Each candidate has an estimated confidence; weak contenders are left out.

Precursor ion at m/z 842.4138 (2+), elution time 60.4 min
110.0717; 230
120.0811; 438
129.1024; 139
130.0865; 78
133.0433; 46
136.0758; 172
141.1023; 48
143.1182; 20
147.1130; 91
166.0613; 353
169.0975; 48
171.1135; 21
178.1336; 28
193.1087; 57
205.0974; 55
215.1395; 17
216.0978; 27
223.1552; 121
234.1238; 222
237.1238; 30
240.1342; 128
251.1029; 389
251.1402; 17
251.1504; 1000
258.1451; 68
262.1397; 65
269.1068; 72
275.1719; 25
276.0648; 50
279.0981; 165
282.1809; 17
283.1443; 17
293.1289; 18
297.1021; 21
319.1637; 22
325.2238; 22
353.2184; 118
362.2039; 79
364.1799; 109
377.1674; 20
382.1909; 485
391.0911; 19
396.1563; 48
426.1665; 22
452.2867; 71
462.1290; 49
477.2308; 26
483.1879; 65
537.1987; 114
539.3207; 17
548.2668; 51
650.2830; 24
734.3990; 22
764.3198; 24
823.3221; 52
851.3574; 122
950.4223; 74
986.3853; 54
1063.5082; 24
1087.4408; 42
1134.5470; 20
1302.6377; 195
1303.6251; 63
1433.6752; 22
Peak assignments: 147.11 [y1 +K], 262.14 [y2 +D], 377.17 [y3 +D], 537.20 [y4 +C(+57.02)], 650.28 [y5 +L], 764.32 [y6 +N], 851.36 [y7 +S], 950.42 [y8 +V], 1063.51 [y9 +L], 1134.55 [y10 +A], 1302.64 [y12 +PA], 1433.68 [y13 +M], 251.15 [b2 +IH], 382.19 [b3 +M], 734.40 [b7], 129.10 [y1-H2O], 130.09 [y1-NH3], 364.18 [b3-H2O], 223.16 [a2], 141.10 [int PA-CO], 169.10 [int PA], 240.13 [int PAA], 269.11 [int HM], 276.06 [int C(+57.02)D], 353.22 [int PAAL], 391.09 [int C(+57.02)DD], 452.29 [int PAALV], 539.32 [int PAALVS], 110.07 [immonium H], 133.04 [immonium C(cam)]
Candidate: IHMPAALVSNLC(+57.02)DDK
Match probability: 0.99
Monoisotopic mass: 1682.8120 Da
Error: +0.6 ppm
Share of listed intensity explained: 56%
Bond coverage: 12 of 14
Protein match: Choline dehydrogenase, mitochondrial (Chdh, Q8BJ64)
Position in protein: 90-104
Observed mass: 1682.813 Da
Probably mixed in: DYFGLTYC(+57.02)DADSQK, charge 2, m/z 841.85; its peaks: 275.17 [y2], 279.10 [b2], 362.20 [y3], 426.17 [b3], 477.23 [y4], 483.19 [b4], 548.27 [y5], 823.32 [y7], 986.39 [y8], 1087.44 [y9]

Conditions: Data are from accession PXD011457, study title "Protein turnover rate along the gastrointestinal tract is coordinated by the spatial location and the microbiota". The sample material stems from Mus musculus. Experimental condition: fraction: SAX fraction pH 3. enzyme=trypsin. The experiment used HCD for fragmentation.